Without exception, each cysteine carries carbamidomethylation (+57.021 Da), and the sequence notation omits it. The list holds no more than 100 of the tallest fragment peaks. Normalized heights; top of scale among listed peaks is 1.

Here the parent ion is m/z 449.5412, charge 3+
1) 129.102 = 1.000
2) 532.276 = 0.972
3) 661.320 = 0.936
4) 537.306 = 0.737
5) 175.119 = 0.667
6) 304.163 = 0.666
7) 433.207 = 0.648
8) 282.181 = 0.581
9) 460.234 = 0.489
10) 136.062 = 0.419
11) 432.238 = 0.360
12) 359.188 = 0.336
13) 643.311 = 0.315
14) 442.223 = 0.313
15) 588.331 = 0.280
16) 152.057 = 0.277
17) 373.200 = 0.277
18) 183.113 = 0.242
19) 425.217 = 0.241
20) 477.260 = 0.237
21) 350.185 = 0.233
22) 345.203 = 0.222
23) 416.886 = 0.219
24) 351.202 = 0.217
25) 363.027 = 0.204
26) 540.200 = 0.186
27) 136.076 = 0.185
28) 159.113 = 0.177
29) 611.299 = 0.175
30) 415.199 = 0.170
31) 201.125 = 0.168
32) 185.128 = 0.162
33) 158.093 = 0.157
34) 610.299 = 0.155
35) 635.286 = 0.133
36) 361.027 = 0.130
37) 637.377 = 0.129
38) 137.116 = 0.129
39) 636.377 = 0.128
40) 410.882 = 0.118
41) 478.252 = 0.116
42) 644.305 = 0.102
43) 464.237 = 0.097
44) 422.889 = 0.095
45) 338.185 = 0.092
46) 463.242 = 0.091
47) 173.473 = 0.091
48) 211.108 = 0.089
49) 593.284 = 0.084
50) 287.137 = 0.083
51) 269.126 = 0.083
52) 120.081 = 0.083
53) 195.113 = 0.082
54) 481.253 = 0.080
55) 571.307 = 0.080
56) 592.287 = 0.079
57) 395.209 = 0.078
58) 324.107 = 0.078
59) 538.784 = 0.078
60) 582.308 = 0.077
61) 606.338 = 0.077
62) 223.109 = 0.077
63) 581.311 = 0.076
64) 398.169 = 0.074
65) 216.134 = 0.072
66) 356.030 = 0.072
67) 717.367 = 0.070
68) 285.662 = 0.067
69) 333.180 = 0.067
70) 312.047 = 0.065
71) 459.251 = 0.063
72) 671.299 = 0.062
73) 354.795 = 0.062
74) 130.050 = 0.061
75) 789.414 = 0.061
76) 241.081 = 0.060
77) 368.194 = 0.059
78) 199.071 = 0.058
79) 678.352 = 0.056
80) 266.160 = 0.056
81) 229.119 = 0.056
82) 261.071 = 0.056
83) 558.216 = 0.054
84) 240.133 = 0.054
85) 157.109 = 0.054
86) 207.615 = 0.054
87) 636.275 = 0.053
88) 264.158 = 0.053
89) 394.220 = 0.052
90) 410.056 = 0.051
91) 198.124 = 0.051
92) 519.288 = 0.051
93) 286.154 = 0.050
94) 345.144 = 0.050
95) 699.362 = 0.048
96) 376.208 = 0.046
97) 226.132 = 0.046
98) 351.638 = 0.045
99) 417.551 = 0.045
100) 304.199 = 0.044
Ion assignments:
532.28 → y4
661.32 → y5
175.12 → y1
304.16 → y2
433.21 → y3
460.23 → b4-H3PO4
359.19 → b6-H3PO4++
643.31 → y5-H2O
588.33 → b5-H3PO4
373.20 → b3-H3PO4
416.89 → p-H3PO4+++
540.20 → b4-H2O
415.20 → y3-H2O
201.13 → int EV-CO
158.09 → y1-NH3
644.31 → y5-H2O 13C
211.11 → int EV-H2O
287.14 → y2-NH3
120.08 → imm(F)
395.21 → y6++
324.11 → b2
216.13 → int SK
717.37 → b6-H3PO4
789.41 → y6
229.12 → int EV
558.22 → b4
157.11 → y1-H2O
198.12 → int SK-H2O
286.15 → y2-H2O
226.13 → b2-H3PO4
Sequence: RS(ph)FSKEVEER
How sure: 98%
PTMs: phosphorylation on S2 | Molecular formula: C53H88N17O22P | Error: -0.7 ppm | Share of listed intensity explained: 43% | Cleavages seen: 7 of 9

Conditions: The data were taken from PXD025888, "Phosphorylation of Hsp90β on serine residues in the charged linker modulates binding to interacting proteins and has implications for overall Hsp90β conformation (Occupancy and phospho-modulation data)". Sample species: Homo sapiens. MS used: Orbitrap Fusion.